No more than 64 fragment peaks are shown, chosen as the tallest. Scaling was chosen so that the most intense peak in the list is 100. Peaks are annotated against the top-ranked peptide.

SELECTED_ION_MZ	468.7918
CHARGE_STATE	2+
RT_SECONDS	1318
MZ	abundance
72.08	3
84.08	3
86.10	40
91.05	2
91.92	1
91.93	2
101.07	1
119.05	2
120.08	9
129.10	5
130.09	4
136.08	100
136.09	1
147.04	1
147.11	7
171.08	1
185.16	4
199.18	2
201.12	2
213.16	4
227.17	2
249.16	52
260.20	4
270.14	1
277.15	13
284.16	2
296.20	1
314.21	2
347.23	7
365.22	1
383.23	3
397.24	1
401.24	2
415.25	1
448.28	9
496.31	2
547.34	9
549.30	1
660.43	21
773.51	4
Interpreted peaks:
147.11: y(1)+ +K
260.20: y(2)+ +L
347.23: y(3)+ +S
448.28: y(4)+ +T
547.34: y(5)+ +V
660.43: y(6)+ +L
773.51: y(7)+ +L
277.15: b(2)+ +YL
129.10: y(1)-H2O+
130.09: y(1)-NH3+
249.16: a(2)+
185.16: int LV-CO
199.18: int LL-CO
201.12: int VT
213.16: int LV
227.17: int LL
296.20: int LVT-H2O
314.21: int LVT
401.24: int LVTS
72.08: imm V
84.08: imm K-NH3
86.10: imm L/I
136.08: imm Y
Ranking:
- YLLVTSLK - 99%
Molecular formula: C45H77N9O12
Precursor mass error: -0.1 ppm
Protein: TldD/PmbA family (COPRO5265_1275, B5Y9Y1)
Taxon: Coprothermobacter proteolyticus

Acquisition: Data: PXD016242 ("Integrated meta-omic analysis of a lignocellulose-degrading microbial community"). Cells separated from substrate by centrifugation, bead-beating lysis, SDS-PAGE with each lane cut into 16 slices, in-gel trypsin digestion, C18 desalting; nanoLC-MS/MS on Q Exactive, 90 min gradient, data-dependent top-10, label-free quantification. Sample details: organism: SEM1b microbial consortium (Ruminiclostridium thermocellum, Coprothermobacter proteolyticus, Methanothermobacter thermautotrophicus and others); material: cells from culture; medium: spruce cellulose medium; time: 18 h. Enzyme used for proteolysis: trypsin. Spectra from Q Exactive, fragmentation method HCD.